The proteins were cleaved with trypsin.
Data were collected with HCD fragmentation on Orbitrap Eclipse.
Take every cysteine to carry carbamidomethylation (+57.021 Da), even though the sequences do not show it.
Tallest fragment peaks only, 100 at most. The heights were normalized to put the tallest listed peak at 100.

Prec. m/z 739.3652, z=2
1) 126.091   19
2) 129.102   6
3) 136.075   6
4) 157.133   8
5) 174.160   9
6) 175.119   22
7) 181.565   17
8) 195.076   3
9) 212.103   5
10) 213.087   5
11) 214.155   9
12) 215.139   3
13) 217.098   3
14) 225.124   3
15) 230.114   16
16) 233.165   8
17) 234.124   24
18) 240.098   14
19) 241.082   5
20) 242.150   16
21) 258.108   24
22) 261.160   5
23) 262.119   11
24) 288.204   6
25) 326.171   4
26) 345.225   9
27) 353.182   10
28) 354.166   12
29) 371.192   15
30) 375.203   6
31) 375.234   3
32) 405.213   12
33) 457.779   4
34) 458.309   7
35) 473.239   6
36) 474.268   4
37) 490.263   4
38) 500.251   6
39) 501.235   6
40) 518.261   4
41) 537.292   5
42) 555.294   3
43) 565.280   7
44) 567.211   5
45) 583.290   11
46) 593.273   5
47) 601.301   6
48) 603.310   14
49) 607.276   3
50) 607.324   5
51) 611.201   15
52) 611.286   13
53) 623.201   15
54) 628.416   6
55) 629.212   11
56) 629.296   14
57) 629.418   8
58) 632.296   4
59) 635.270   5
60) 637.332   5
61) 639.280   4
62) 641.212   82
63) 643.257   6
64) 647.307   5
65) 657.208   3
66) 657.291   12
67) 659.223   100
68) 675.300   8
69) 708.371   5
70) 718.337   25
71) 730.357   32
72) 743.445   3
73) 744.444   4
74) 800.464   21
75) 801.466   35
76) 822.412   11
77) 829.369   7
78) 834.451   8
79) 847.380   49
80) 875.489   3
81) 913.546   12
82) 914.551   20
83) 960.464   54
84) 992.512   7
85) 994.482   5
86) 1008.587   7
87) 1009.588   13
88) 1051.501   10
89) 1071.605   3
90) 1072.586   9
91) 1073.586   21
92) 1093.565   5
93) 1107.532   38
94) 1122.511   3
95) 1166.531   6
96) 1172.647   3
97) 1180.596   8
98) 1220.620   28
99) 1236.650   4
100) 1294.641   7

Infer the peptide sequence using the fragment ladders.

The precursor sits at m/z 739.3652 with charge 2+, so the neutral mass is 1476.716 Da.

We read the y series from the C-terminus, starting from water plus a proton (19.018):
y1 175.119: +156.101 = R
y ion 345.225: +170.106 = a gap (could be A + V, or G + L/I, in either order)
y ion 474.268: +129.043 = E
y ion 603.310: +129.042 = E
y ion 718.337: +115.027 = D
y ion 847.380: +129.043 = E
y ion 960.464: +113.084 = L/I
y ion 1107.532: +147.068 = F
y ion 1220.620: +113.088 = L/I
Between the last y ion and the whole peptide (MH+): 257.10 = a gap (could be A + W, or C(+57.02) + P, or E + Q, in either order)

b series read N-terminus first; origin at a proton (1.007):
b2 258.108: +257.101 = a gap (could be A + W, or C(+57.02) + P, or E + Q, in either order)
b3 371.192: +113.084 = L/I
b4 518.261: +147.069 = F

So far the sequence reads {257.101}LFLEDEE{170.106}R, with masses in place of the unread parts. Leu and Ile weigh the same, so both are written L.

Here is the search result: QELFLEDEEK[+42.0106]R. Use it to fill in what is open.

QE weighs 257.101, for the gap of 257.101.
K[+42.0106] weighs 170.106, for the gap of 170.106.
Peptide mass: 1476.710 Da (calculated).

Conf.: secure
Peak annotations: y1 at 175.119, y2 at 345.225, y3 at 474.268, y4 at 603.310, y5 at 718.337, y6 at 847.380, y7 at 960.464, y8 at 1107.532, y9 at 1220.620, b2 at 258.108, b3 at 371.192, b4 at 518.261, y6-H2O at 829.369, b2-H2O at 240.098, b2-NH3 at 241.082, b3-H2O at 353.182, b3-NH3 at 354.166, b4-H2O at 500.251, b4-NH3 at 501.235, a2 at 230.114, a4 at 490.263, precursor-H2O 2+ at 730.357, K(ac)-NH3 immonium at 126.091